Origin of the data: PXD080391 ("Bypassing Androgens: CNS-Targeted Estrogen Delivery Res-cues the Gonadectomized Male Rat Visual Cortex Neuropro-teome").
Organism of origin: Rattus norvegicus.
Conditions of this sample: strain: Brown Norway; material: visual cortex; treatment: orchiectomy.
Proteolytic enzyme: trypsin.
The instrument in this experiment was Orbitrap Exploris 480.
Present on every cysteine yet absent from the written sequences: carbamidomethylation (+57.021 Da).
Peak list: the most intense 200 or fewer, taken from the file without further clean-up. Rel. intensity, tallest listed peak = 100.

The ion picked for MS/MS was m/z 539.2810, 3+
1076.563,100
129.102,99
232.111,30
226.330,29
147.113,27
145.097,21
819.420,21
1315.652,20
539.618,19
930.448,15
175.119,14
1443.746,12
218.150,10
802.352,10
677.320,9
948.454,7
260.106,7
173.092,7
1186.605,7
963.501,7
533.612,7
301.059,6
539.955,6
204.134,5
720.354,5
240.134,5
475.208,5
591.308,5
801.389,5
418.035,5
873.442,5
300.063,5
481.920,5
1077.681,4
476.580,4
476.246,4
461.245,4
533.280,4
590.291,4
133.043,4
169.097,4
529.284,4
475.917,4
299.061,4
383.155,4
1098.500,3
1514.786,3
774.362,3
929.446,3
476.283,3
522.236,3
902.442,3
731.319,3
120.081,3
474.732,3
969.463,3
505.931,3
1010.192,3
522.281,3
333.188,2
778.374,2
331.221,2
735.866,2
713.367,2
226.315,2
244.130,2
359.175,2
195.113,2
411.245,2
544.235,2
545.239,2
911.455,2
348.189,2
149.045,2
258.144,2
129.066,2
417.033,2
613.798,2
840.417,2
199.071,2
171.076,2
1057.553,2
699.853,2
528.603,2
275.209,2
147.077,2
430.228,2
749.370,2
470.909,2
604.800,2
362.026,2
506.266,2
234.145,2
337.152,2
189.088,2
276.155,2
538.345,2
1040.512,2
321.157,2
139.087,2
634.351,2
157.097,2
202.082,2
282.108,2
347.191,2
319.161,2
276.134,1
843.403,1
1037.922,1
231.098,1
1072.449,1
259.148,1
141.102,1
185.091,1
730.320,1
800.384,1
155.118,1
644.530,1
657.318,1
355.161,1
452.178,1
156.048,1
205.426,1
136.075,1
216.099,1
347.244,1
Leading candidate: TAKEEAERPEKEAK (secure)
Modified residues: none
Elemental formula: C67H114N20O26
Theoretical neutral mass: 1614.8213 Da
Protein: Glucosidase 2 subunit beta (Prkcsh, F7EM53)
Residues: 177-190
Peak annotations: 129.102 y1-H2O, 145.097 a2, 147.113 y1, 173.092 b2, 218.150 y2, 347.191 y3, 430.228 b4, 481.920 y12^3, 529.284 y9^2, 533.280 precursor-H2O^3, 533.612 precursor-NH3^3, 699.853 b12^2, 713.367 y12-H2O^2, 749.370 y13-NH3^2, 1057.553 y9, 1186.605 y10, 1315.652 y11, 1443.746 y12, 1514.786 y13
Likely interfering peptide: CVVEDKNSK (2+), giving 234.145 y2, 260.106 b2, 348.189 y3, 359.175 b3, 476.283 y4, 591.308 y5, 720.354 y6, 819.420 y7